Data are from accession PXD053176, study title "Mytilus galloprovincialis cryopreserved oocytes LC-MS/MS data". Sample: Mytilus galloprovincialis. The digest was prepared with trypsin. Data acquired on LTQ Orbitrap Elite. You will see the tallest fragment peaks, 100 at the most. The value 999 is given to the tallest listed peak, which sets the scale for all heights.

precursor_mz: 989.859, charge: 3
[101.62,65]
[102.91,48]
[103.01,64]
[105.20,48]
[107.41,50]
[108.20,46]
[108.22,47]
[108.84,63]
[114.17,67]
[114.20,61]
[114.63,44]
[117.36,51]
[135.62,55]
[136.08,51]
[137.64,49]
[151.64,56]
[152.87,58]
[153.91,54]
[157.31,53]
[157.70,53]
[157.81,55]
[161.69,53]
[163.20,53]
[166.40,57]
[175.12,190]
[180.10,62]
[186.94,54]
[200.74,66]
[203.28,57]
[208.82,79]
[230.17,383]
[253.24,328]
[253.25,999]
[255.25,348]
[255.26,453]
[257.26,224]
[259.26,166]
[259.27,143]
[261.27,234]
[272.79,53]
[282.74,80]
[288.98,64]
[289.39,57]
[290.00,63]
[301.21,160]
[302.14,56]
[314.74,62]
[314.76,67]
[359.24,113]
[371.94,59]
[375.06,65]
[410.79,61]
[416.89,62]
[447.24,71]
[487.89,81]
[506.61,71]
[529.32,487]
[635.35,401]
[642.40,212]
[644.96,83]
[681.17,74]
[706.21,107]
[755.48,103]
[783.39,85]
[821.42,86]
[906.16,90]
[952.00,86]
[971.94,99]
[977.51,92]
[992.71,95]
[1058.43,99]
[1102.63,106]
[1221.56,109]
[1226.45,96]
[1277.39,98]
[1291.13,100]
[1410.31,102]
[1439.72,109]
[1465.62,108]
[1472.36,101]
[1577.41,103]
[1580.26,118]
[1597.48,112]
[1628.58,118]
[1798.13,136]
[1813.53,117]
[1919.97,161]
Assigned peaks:
| m/z | ion |
|---|---|
| 175.12 | y1 +R |
| 359.24 | y3 +AL |
| 635.35 | y5 +FE |
| 977.51 | y8 +NID |
| 1221.56 | y10 +DE |
| 301.21 | b1 +[+229.1629]-A |
| 529.32 | b3 +LD |
| 642.40 | b4 +L |
| 755.48 | b5 +L |
| 136.08 | imm Y |
| 230.17 | tag ion |
Ranked matches:
1. [+229.1629]-ALDLLQYIDK[+229.1629]DDENIDFEALR (prob. 90%)
Modifications: a TMT 6/10/11-plex tag on the N-terminus and a TMT 6/10/11-plex tag on K10
Bond coverage: 9 of 20